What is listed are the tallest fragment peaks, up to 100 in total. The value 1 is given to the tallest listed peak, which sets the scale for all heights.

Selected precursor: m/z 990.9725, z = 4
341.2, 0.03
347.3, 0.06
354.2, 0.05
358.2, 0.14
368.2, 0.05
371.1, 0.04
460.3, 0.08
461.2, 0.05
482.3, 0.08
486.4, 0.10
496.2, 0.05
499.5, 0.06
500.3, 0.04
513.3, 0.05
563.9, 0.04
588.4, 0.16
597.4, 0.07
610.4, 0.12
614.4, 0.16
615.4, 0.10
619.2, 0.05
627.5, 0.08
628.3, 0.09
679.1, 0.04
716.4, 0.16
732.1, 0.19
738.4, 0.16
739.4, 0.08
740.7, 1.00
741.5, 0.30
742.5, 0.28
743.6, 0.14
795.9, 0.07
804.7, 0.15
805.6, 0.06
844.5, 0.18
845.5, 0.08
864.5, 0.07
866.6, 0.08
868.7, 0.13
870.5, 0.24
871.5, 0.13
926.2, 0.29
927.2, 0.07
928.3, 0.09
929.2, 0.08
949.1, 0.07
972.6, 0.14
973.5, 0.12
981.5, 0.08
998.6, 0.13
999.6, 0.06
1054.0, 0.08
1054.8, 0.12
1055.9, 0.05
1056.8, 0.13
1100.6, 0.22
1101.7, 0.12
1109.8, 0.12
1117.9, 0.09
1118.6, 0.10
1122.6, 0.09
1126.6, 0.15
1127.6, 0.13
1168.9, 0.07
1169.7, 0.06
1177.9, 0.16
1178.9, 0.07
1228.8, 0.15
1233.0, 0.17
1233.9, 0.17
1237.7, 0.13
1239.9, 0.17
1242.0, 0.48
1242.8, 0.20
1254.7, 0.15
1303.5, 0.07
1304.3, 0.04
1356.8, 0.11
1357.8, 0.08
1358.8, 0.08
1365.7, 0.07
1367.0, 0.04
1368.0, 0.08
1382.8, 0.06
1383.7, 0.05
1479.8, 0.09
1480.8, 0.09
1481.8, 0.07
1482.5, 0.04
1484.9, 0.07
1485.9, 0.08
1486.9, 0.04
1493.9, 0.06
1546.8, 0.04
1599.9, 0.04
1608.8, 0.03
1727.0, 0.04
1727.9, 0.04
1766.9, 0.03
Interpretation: FQALQQQQQQQQNQQQQN[Deamidated]QQPQQQQQQQQNPK
Certainty: 10%
Next best: FQALQQQQQQQQN[Deamidated]QQQQNQQPQQQQQQQQNPK (10%); FQALQQQ[Deamidated]QQQQQNQQQQNQQPQQQQQQQQNPK (10%); FQALQQQQQQQQ[Deamidated]NQQQQNQQPQQQQQQQQNPK (5%)
Measured neutral mass: 3959.861 Da
Fragment ions (best match):
358.2,y3
486.4,y4
614.4,y5
742.5,y6
870.5,y7
998.6,y8
1126.6,y9
563.9,y9^2
1254.7,y10
1382.8,y11
1479.8,y12
740.7,y12^2
804.7,y13^2
868.7,y14^2
926.2,y15^2
1054.0,y17^2
1303.5,y21^2
347.3,b3
460.3,b4
588.4,b5
716.4,b6
844.5,b7
972.6,b8
1100.6,b9
1228.8,b10
1356.8,b11
1484.9,b12
1727.0,b14
1177.9,b19^2
1242.0,b20^2
341.2,y3-17
597.4,y5-17
1237.7,y10-17
1365.7,y11-17
743.6,y6 iso1
845.5,b7 iso1
871.5,y7 iso1
999.6,y8 iso1
1101.7,b9 iso1
1127.6,y9 iso1
1357.8,b11 iso1
1383.7,y11 iso1
1480.8,y12 iso1
1727.9,b14 iso1

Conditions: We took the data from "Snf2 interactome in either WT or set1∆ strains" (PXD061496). Source species: Saccharomyces cerevisiae. Recorded for this sample: material: Snf2-GFP affinity purification; extract: GFP nanobody pull-down, in-gel trypsin digest. Enzyme used for proteolysis: trypsin. The mass spectrometer was Orbitrap Fusion. The fragment scans are low resolution (about ±0.5 m/z).